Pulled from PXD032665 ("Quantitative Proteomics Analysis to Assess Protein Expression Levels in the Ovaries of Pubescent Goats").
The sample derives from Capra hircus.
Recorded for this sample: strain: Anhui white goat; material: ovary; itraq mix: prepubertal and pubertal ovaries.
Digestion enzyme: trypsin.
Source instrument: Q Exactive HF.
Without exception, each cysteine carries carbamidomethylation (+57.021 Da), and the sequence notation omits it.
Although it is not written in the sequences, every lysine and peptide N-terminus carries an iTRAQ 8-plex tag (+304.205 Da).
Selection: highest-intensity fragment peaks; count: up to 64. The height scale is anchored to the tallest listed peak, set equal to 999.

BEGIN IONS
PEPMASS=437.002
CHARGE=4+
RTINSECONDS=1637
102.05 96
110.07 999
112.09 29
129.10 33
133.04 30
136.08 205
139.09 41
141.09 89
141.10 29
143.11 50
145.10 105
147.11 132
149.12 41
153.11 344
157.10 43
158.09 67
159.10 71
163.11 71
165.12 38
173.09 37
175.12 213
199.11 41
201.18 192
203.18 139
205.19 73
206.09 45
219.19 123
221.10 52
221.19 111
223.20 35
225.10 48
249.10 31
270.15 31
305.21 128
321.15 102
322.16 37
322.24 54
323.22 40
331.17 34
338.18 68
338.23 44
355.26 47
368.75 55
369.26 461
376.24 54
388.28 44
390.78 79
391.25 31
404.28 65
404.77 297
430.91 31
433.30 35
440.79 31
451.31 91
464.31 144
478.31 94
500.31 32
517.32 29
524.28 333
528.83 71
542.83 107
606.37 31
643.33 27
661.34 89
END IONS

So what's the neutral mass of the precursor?
By the relation M = (m/z − 1.00728) × 4, M is 1743.979 Da.

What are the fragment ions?
- y1 +R, 175.12
- y2 +Y, 338.18
- y4 +SV, 524.28
- y5 +H, 661.34
- y5(2+), 331.17
- b1(2+) +K, 369.26
- b2(2+) +A, 404.77
- b3(2+) +F, 478.31
- b4(2+) +E, 542.83
- y1-NH3, 158.09
- y2-NH3, 321.15
- y5-H2O, 643.33
- y5-H2O(2+), 322.16
- HS internal, 225.10
- imm E, 102.05
- imm H, 110.07
- imm R-NH3, 112.09
- imm Y, 136.08
- whole tag, 305.21

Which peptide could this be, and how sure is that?
KAFEHSVYR 99%

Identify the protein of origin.
5'-nucleotidase (NT5E, A0A452E4U4), residues 433 to 441; it is shared, with other genes numbering 3.